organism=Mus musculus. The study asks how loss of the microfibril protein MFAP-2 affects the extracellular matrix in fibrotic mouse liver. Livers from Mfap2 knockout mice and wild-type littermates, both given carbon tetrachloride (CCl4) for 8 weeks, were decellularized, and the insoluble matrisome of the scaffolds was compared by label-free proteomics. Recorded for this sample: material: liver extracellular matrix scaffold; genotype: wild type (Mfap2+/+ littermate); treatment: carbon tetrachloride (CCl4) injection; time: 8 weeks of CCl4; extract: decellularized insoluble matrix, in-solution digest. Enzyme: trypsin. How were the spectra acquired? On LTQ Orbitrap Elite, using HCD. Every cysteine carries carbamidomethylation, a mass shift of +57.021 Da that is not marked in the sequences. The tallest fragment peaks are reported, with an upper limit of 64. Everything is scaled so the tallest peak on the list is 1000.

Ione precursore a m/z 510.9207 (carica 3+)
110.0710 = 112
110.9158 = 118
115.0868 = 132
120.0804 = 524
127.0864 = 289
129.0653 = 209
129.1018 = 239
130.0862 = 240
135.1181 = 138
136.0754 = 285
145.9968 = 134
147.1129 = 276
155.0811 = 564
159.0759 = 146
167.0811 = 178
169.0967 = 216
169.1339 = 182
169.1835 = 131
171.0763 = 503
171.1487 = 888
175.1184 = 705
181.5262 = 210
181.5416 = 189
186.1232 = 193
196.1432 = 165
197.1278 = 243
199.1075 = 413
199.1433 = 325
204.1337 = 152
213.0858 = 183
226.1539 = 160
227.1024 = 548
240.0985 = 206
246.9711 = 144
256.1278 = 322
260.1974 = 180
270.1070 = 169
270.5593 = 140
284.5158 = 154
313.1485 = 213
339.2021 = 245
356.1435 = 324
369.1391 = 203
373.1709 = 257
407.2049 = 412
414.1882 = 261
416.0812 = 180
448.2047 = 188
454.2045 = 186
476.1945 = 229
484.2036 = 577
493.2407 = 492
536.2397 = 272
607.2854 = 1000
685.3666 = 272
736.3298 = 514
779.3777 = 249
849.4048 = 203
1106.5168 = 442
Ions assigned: 175.12 y1 +R, 407.20 y3 +TM, 536.24 y4 +E, 607.29 y5 +A, 736.33 y6 +E, 849.40 y7 +L, 1106.52 y9 +EQ, 199.14 b2 +VV, 171.15 a2, 356.14 int PEE, 484.20 int PEEQ
Putative peptide: VVPEEQLEAETMR
ID confidence: confident
PTMs: none
Explained intensity: 33%
Bonds covered: 8 of 12
Organism: Mus musculus
Neutral mass: 1529.740 Da
Order not fixed by the main ion series: P3-E4, E5-Q6, T11-M12